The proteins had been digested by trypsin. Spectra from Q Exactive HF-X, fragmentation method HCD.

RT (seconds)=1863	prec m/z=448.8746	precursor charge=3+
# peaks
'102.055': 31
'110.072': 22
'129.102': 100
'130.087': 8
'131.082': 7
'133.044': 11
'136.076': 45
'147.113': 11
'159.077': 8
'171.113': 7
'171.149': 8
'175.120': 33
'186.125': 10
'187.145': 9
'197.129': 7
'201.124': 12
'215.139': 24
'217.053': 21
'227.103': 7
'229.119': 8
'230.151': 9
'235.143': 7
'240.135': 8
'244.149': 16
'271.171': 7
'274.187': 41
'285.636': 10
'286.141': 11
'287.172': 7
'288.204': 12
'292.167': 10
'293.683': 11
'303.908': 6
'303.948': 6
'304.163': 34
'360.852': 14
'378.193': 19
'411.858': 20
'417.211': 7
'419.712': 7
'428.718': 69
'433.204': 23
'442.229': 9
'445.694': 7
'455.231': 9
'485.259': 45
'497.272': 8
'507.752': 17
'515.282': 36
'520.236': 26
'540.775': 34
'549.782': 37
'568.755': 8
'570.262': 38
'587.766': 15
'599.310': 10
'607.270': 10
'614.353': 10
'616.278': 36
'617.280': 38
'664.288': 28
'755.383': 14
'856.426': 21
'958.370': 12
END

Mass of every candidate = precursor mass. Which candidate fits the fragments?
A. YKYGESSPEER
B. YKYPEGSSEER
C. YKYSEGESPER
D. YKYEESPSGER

Result: B, YKYPEGSSEER. The b and y ions that match come to 7 for A, 9 for B, 6 for C and 5 for D.

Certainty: 0.99
Interpreted peaks: 175.120 = y1; 304.163 = y2; 433.204 = y3; 520.236 = y4; 607.270 = y5; 664.288 = y6; 445.694 = y8++; 292.167 = b2; 455.231 = b3; 102.055 = Imm-E; 136.076 = Imm-Y